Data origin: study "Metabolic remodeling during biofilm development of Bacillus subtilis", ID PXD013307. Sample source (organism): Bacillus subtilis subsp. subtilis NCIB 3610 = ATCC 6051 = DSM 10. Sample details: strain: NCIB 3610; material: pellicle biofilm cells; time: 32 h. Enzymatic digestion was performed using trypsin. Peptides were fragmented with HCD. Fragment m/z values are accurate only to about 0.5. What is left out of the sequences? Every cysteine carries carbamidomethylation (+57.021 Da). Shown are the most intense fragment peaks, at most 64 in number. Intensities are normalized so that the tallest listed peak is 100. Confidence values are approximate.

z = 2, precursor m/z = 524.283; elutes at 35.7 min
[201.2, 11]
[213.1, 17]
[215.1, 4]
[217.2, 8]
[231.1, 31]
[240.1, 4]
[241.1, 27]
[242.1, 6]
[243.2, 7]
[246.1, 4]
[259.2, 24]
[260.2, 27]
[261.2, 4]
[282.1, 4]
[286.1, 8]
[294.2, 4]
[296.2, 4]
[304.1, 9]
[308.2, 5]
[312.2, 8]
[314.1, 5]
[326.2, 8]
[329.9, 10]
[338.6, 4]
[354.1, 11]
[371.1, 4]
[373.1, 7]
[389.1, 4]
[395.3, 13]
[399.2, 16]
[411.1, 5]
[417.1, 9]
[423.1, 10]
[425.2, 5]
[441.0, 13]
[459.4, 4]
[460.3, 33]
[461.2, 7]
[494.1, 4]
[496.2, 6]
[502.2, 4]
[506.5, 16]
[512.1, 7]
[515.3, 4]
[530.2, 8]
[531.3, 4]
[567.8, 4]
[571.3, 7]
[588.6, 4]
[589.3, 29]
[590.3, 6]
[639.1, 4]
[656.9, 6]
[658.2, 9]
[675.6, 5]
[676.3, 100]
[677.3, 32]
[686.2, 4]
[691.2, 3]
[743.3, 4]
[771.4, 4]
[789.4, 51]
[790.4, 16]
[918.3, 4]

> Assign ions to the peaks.
260.2 [y2], 460.3 [y4], 589.3 [y5], 676.3 [y6], 789.4 [y7], 395.3 [y7++], 259.2 [b2], 243.2 [y2-NH3], 571.3 [y5-H2O], 771.4 [y7-H2O], 241.1 [b2-H2O], 354.1 [b3-H2O], 231.1 [a2], 515.3 [p-H2O++], 461.2 [y4 iso1], 590.3 [y5 iso1], 677.3 [y6 iso1], 790.4 [y7 iso1]

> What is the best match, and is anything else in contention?
EELSESLLK
Est. probability: 99%

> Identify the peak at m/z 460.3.
The identity of the m/z 460.3 peak is y4: the last 4 residues (SLLK), charge 1+.